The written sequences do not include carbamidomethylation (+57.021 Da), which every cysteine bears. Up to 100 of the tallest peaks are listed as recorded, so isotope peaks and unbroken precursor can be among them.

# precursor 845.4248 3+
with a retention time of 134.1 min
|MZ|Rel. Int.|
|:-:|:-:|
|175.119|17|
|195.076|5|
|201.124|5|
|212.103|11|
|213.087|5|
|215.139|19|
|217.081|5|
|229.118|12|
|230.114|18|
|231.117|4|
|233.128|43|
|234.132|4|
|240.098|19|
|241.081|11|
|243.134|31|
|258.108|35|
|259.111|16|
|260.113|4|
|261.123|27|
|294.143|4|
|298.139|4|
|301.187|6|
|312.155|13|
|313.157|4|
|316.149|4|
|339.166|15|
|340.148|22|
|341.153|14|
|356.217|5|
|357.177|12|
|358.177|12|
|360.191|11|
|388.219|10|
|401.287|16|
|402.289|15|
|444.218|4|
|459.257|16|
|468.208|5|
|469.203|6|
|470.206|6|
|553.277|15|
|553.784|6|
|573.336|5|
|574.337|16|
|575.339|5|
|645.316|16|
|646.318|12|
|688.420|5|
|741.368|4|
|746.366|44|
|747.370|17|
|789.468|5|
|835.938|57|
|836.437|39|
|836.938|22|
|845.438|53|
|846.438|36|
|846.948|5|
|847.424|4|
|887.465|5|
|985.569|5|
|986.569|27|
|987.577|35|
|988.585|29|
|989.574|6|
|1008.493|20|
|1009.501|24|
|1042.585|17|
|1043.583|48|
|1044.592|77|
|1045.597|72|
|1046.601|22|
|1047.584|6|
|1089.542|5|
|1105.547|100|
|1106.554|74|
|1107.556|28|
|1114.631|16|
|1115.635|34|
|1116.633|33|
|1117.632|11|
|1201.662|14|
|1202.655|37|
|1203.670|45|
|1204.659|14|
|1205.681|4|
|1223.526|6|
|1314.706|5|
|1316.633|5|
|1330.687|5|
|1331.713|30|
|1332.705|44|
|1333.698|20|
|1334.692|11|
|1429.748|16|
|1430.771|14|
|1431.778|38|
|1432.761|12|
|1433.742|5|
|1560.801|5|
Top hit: IELSSTQQTDVNLPYVTADASGPK [near certain, 99%]
Elemental formula: C109H176N28O41 | Calculated monoisotopic mass: 2533.2548 Da | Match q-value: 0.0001 | Protein match: Chaperone protein DnaK (dnaK, Q9HV43) | Protein positions: 271-294 | Organism: Pseudomonas aeruginosa | Neutral mass: 2533.253 Da | Residues the ladder does not order: I1-E2, S4-N12, Y15-V16, A18-D19, G22-K24
Assigned peaks: 301.19 y3 | 388.22 y4 | 459.26 y5 | 645.32 y7 | 746.37 y8 | 1008.49 y10 | 1105.55 y11 | 553.28 y11^2 | 243.13 b2 | 356.22 b3 | 1316.63 b12 | 741.37 b7-H2O | 215.14 a2 | 258.11 internal ADA | 298.14 internal TDV-H2O | 316.15 internal TDV | 360.19 internal PYV | 553.78 y11^2 isotope | 646.32 y7 isotope | 747.37 y8 isotope | 1009.50 y10 isotope | 1106.55 y11 isotope | 1107.56 y11 2nd isotope

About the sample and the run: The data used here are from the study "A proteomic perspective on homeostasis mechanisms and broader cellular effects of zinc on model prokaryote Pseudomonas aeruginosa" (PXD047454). Taxon: Pseudomonas aeruginosa PAO1. Recorded for this sample: material: cells; medium: M9 minimal medium; time: 16 h (mid-log phase). Digestion protease: trypsin. Acquired on Q Exactive.